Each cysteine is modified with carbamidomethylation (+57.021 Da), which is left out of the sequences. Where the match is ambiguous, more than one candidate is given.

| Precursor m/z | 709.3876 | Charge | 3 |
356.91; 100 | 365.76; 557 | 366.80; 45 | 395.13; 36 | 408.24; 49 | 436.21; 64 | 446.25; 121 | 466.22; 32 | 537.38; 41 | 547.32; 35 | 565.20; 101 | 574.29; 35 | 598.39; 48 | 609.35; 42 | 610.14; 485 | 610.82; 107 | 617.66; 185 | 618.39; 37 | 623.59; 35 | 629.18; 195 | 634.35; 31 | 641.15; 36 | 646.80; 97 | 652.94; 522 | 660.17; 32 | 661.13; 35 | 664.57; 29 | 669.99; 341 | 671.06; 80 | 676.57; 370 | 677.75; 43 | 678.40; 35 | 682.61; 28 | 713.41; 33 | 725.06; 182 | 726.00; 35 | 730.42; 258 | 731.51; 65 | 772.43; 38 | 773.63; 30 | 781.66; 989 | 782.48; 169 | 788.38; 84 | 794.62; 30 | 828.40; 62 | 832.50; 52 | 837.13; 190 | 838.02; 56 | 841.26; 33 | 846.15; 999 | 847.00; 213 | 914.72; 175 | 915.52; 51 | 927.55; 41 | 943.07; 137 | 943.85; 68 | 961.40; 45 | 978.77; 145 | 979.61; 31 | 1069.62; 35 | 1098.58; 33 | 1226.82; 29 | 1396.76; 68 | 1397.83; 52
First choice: no peptide assigned
Neutral mass: 2125.141 Da

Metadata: Species in the dataset: Mus musculus and Rattus norvegicus. The sample: material: brain membrane fraction; treatment: affinity purification with anti-TAFA1; method: Orbitrap Elite, CID top10. The proteins were cleaved with trypsin. Which fragmentation method? CID. The fragment scans are low resolution (about ±0.5 m/z).